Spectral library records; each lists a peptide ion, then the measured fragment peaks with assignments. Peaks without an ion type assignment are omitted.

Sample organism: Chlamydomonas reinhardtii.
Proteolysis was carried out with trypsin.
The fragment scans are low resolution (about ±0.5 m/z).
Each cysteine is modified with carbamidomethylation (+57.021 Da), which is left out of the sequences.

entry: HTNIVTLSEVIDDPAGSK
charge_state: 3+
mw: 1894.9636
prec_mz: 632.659
Mz: [451.4, 459.3, 489.4, 498.4, 547.7, 565.4, 574.3, 604.4, 662.1, 666.4, 689.4, 690.4, 719.7, 779.5, 780.4, 784.5, 802.5, 866.6, 875.7, 901.5, 995.5, 996.5, 1094.7]
I: [9.72, 17.39, 45.47, 18.65, 100.00, 18.97, 31.85, 60.40, 15.39, 15.31, 88.59, 22.23, 10.48, 20.48, 9.47, 8.92, 79.81, 13.01, 15.16, 20.92, 33.59, 13.76, 17.03]
assignment: ["y9^2", "y5", "b9-H2O^2", "b9^2", "b10^2", "b5", "y6", "b11^2", "b12^2", "b6 or y13^2", "y7", "y7 isotope", "b13^2", "b7", "b7 isotope", "y8-H2O", "y8", "b8 or b17-H2O^2", "b17^2", "y9", "b9", "b9 isotope", "b10"]
Match probability: 0.99

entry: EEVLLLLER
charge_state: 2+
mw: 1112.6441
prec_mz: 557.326
Mz: [175.2, 241.1, 259.1, 304.2, 340.1, 358.2, 417.3, 418.3, 428.3, 453.2, 454.3, 471.3, 530.4, 531.4, 548.4, 566.3, 567.3, 584.4, 643.5, 644.5, 679.4, 680.5, 697.4, 756.5, 757.5, 792.5, 793.5, 810.5, 855.6, 856.7]
I: [3.56, 3.37, 5.73, 28.42, 16.77, 6.52, 83.50, 14.59, 4.30, 60.99, 10.70, 4.21, 100.00, 24.34, 17.85, 36.30, 9.38, 8.00, 47.44, 14.61, 52.78, 18.12, 8.42, 24.52, 11.21, 15.76, 5.09, 5.56, 11.42, 4.95]
assignment: ["y1", "b2-H2O", "b2", "y2", "b3-H2O", "b3", "y3", "y3 isotope", "y7^2", "b4-H2O", "b4-H2O isotope", "b4", "y4", "y4 isotope", "p-H2O^2", "b5-H2O", "b5-H2O isotope", "b5", "y5", "y5 isotope", "b6-H2O", "b6-H2O isotope", "b6", "y6", "y6 isotope", "b7-H2O", "b7-H2O isotope", "b7", "y7", "y7 isotope"]
Match probability: 0.99